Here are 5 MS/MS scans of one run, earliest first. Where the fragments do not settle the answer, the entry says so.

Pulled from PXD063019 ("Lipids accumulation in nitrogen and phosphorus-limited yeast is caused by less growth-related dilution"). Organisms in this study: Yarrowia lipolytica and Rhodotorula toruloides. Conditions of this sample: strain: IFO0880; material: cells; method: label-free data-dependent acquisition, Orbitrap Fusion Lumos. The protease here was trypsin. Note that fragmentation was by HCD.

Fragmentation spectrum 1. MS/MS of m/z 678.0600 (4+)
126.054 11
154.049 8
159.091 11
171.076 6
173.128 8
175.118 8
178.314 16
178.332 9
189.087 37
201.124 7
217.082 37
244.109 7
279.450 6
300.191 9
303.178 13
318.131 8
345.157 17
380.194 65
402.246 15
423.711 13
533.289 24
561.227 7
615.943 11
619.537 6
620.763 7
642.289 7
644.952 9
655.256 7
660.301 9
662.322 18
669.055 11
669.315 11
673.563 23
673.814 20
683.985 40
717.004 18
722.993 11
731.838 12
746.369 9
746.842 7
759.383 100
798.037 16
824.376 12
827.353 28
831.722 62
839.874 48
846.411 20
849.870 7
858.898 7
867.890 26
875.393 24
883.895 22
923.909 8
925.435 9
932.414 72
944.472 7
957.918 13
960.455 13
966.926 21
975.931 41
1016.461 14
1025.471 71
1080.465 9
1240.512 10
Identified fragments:
175.118: y1
303.178: y2
402.246: y3
533.289: y4
662.322: y5
759.383: y6
380.194: y6^2
846.411: y7
423.711: y7^2
960.455: y8
827.353: y16^2
883.895: y17^2
1025.471: y20^2
217.082: b2
318.131: b3
561.227: b5
660.301: b6
1016.461: y20-18^2
642.289: b6-18
925.435: b9-18
189.087: a2
673.563: precursor-18^4
673.814: precursor-17^4
244.109: GW internal
300.191: SVI internal
345.157: TGW internal
159.091: Imm-W
Top hit: SETGWVPSVIGGGVQADANSPEMVQR with a calcium ion in place of two protons (+37.947 Da); the site is not settled
Assignment confidence: high

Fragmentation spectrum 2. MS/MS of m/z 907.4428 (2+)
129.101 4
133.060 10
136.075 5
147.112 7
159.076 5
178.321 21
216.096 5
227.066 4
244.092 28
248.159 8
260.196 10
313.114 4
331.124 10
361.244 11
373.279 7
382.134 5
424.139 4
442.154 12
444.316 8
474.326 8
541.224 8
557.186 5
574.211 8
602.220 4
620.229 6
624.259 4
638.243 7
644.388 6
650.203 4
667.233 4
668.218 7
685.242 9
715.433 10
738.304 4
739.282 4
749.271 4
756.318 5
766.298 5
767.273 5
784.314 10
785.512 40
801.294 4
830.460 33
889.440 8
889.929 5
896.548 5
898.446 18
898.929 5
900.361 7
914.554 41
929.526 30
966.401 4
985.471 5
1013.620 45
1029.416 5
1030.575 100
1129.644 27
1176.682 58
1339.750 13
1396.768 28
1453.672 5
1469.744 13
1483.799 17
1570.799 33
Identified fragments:
147.112: y1
260.196: y2
373.279: y3
444.316: y4
644.388: y6
715.433: y7
830.460: y8
929.526: y9
1030.575: y10
1129.644: y11
1469.744: y14
1570.799: y15
244.092: b2
442.154: b4
557.186: b5
685.242: b6
784.314: b7
129.101: y1-18
227.066: b2-17
424.139: b4-18
667.233: b6-18
668.218: b6-17
766.298: b7-18
767.273: b7-17
966.401: b9-18
216.096: a2
756.318: a7
898.446: precursor-18^2
898.929: precursor-17^2
Top hit: DQTD[Dehydrated]DQVTVDAAEAILK
Assignment confidence: moderate
Lower-ranked matches: DQTDD[Dehydrated]QVTVDAAEAILK (very low); DQT[Dehydrated]DDQVTVDAAEAILK (very low)

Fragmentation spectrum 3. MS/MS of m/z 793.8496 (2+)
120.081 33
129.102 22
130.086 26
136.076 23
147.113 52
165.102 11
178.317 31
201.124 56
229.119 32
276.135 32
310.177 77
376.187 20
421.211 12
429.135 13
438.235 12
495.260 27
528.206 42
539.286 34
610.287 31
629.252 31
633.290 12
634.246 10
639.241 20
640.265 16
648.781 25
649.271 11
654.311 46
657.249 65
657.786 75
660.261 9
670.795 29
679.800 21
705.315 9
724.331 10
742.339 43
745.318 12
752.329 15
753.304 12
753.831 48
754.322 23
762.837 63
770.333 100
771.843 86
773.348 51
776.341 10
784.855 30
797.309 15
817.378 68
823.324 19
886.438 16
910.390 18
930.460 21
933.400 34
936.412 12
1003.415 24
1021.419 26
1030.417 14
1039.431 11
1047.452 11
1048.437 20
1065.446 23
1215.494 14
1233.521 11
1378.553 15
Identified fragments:
147.113: y1
310.177: y2
438.235: y3
539.286: y4
654.311: y5
817.378: y6
930.460: y7
679.800: y10^2
229.119: b2
376.187: b3
657.249: b5
770.333: b6
933.400: b7
1048.437: b8
129.102: y1-18
130.086: y1-17
421.211: y3-17
1065.446: y8-18
670.795: y10-18^2
639.241: b5-18
752.329: b6-18
753.304: b6-17
1030.417: b8-18
201.124: a2
629.252: a5
742.339: a6
784.855: precursor-18^2
276.135: FQ internal
429.135: FQE[Cation:Al] internal
120.081: Imm-F
136.076: Imm-Y
Top hit: DIFQEIYDTQYK with an aluminium ion in place of three protons (+23.958 Da); the site is not settled
Assignment confidence: high

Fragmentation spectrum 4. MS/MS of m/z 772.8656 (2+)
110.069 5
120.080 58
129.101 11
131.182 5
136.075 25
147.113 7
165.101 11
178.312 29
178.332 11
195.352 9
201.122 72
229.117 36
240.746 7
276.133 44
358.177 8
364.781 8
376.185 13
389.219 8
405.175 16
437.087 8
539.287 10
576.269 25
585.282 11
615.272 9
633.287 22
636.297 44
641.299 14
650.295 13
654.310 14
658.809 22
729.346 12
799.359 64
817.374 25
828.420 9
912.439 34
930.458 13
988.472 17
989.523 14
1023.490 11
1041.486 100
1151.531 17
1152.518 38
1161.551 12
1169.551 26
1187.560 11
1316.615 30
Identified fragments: nothing assigned
Top hit: unidentified

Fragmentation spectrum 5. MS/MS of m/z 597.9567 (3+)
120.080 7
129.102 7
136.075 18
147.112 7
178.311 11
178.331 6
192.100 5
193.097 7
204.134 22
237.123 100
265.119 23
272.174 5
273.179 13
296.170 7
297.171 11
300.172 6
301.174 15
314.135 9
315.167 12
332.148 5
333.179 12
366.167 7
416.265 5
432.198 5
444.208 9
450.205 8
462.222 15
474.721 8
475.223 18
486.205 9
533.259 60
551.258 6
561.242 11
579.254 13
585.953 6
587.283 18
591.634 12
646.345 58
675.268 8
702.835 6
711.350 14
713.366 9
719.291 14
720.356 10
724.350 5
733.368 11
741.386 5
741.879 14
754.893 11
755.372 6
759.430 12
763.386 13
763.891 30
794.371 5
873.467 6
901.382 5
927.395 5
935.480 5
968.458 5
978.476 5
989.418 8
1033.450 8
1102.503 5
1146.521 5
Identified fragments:
147.112: y1
204.134: y2
333.179: y3
462.222: y4
533.259: y5
646.345: y6
759.430: y7
873.467: y8
265.119: b2
366.167: b3
719.291: b6
1033.450: b9
1146.521: b10
129.102: y1-18
315.167: y3-18
444.208: y4-18
755.372: y14-18^2
901.382: b8-18
237.123: a2
136.075: Imm-Y
Top hit: TYTTEVISNILAEEGK plus an aluminium ion in place of three protons (+23.958 Da), site not determined
Assignment confidence: high